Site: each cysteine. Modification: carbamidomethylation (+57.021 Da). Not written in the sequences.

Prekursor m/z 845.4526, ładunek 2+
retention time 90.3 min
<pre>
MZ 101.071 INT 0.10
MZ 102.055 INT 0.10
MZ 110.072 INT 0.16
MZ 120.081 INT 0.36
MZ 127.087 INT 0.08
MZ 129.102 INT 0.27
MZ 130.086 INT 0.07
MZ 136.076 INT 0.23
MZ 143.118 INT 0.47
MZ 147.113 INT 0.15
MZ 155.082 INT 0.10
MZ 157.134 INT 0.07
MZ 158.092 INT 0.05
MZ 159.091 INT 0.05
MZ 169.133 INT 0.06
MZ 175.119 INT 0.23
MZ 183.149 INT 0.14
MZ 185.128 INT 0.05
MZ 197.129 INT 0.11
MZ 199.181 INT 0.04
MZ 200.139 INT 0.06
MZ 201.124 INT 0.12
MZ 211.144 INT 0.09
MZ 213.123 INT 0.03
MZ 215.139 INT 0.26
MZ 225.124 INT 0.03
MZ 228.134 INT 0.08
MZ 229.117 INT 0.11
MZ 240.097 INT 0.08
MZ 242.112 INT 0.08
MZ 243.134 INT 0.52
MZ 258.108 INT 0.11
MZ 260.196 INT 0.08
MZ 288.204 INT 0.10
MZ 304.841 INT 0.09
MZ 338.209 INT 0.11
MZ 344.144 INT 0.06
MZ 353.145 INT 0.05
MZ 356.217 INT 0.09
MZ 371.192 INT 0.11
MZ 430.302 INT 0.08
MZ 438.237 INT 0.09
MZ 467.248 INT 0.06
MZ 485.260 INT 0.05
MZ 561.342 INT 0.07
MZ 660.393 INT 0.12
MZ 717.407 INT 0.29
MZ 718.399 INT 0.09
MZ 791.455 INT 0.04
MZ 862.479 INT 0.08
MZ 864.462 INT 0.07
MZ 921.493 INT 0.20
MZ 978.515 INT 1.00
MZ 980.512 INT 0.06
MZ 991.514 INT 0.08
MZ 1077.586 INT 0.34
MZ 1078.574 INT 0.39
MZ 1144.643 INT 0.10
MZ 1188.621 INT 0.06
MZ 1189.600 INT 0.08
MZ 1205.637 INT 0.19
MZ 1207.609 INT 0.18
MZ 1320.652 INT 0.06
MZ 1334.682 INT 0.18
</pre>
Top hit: ELLEQVGGFGPFQLR - firm
Modifications: none | Molecular formula: C78H120N20O22 | Error: +1.2 ppm | Source protein: Solute carrier family 22 member 7 (SLC22A7, Q9Y694) | Protein positions: 5-19 | Organism: Homo sapiens | Order not fixed by the main ion series: E1-L2, P11-Q13
Interpreted peaks: 175.119 y1; 288.204 y2; 660.393 y5; 717.407 y6; 864.462 y7; 921.493 y8; 978.515 y9; 1077.586 y10; 1205.637 y11; 1334.682 y12; 243.134 b2; 356.217 b3; 485.260 b4; 158.092 y1-NH3; 1188.621 y11-NH3; 225.124 b2-H2O; 338.209 b3-H2O; 467.248 b4-H2O; 102.055 a1; 215.139 a2; 127.087 int. GP-CO; 155.082 int. GP; 200.139 int. QV-CO; 228.134 int. QV; 240.097 int. EQ-H2O; 258.108 int. EQ; 371.192 int. LEQ; 101.071 immonium Q; 120.081 immonium F

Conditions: The sample is from Homo sapiens. The sample: material: liver tissue; method: LC-MS/MS, Q Exactive HF. Fragmentation used: HCD.